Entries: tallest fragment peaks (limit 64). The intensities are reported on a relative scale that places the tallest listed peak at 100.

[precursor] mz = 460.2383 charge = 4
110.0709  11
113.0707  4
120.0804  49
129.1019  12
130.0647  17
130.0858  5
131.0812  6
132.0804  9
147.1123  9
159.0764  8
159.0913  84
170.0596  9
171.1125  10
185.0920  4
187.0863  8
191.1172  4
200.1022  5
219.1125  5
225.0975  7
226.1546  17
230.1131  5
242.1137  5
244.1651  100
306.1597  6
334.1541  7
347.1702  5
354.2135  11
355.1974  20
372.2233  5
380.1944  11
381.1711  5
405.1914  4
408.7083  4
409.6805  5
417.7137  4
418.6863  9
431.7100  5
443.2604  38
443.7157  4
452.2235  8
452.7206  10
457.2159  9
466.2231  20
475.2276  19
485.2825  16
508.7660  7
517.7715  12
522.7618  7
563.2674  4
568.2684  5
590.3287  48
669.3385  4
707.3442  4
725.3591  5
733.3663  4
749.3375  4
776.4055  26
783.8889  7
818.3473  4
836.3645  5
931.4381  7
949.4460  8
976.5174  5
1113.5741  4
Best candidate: LGTTQSHHSLWFAQPK
Confidence in the match: 99%
Modifications: none
Formula: C84H124N24O23
Precursor mass error: -1.6 ppm
Explained intensity: 79%
Cleavages seen: 13 of 15
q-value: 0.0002
Species: Arabidopsis thaliana
Residues whose order the peaks leave open: L1-G2, S6-H7
Peaks accounted for: {"244.1651": "y2+", "159.0913": "immonium W", "120.0804": "immonium F", "590.3287": "y5+", "443.2604": "y4+", "776.4055": "y6+", "355.1974": "b4-H2O+", "466.2231": "b9-H2O++", "475.2276": "b9++", "226.1546": "y2-H2O+", "129.1019": "y1-H2O+", "380.1944": "y6-NH3++", "110.0709": "immonium H", "354.2135": "y3-H2O+", "171.1125": "b2+", "147.1123": "y1+", "949.4460": "b9+", "159.0764": "internal GT", "225.0975": "internal SH", "931.4381": "b9-H2O+", "334.1541": "internal WF", "783.8889": "y13++", "522.7618": "b10-H2O++", "131.0812": "internal GT-CO", "306.1597": "internal WF-CO", "130.0858": "y1-NH3+", "976.5174": "y8+", "372.2233": "y3+", "347.1702": "internal FAQ", "431.7100": "b8++", "230.1131": "internal TQ", "725.3591": "b7+", "200.1022": "internal AQ", "219.1125": "internal FA", "669.3385": "y11++", "191.1172": "internal FA-CO", "733.3663": "y12++", "707.3442": "b7-H2O+", "1113.5741": "y9+", "417.7137": "y14++++", "405.1914": "internal WFA"}

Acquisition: Sampled organism(s): Arabidopsis thaliana. Sample conditions: material: seedlings; time: 1 week old; genotype: wild type; treatment: GFP-Trap pull-down; extract: GFP-Trap immunoprecipitate, on-bead digest. Proteins were proteolysed with trypsin. Instrument: Orbitrap Eclipse, HCD.